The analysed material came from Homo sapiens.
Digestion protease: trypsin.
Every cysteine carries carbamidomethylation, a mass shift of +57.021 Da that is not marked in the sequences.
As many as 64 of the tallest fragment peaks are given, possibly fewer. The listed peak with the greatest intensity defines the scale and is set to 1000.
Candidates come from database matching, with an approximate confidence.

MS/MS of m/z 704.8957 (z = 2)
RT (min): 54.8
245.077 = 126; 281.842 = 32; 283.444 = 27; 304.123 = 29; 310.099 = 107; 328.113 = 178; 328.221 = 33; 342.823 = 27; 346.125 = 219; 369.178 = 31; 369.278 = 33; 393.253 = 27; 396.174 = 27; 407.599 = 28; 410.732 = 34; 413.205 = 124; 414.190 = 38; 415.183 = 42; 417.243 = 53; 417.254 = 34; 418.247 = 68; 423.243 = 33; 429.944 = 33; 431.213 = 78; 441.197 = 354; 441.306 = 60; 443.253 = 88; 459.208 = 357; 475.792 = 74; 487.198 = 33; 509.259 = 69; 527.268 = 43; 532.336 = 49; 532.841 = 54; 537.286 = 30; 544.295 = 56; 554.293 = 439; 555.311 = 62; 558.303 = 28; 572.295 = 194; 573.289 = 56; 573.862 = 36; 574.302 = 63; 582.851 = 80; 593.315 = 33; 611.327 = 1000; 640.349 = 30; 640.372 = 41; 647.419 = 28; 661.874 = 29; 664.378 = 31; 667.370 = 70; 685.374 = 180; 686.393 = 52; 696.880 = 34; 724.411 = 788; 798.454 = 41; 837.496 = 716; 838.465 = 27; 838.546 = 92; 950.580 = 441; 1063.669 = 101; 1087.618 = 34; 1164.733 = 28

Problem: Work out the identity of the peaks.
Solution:
mz,ion
417.243,y3
611.327,y5
724.411,y6
837.496,y7
950.580,y8
475.792,y8(2+)
1063.669,y9
532.336,y9(2+)
582.851,y10(2+)
640.372,y11(2+)
245.077,b2
346.125,b3
459.208,b4
572.295,b5
685.374,b6
798.454,b7
537.286,y4-NH3
593.315,y5-H2O
410.732,y7-NH3(2+)
573.862,y10-H2O(2+)
328.113,b3-H2O
441.197,b4-H2O
667.370,b6-H2O
1087.618,b10-H2O
431.213,a4
544.295,a5
328.221,int(TLL)
441.306,int(TLLL)
443.253,int(DTLL)
532.841,y9(2+) isotope

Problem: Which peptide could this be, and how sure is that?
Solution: EDTLLLIGHLER - confident, 99%

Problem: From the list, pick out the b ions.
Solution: b2, b3, b4, b5, b6 and b7.

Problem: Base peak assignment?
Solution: The peak at m/z 611.327 belongs to y5, i.e. the last 5 residues (GHLER), charge 1+.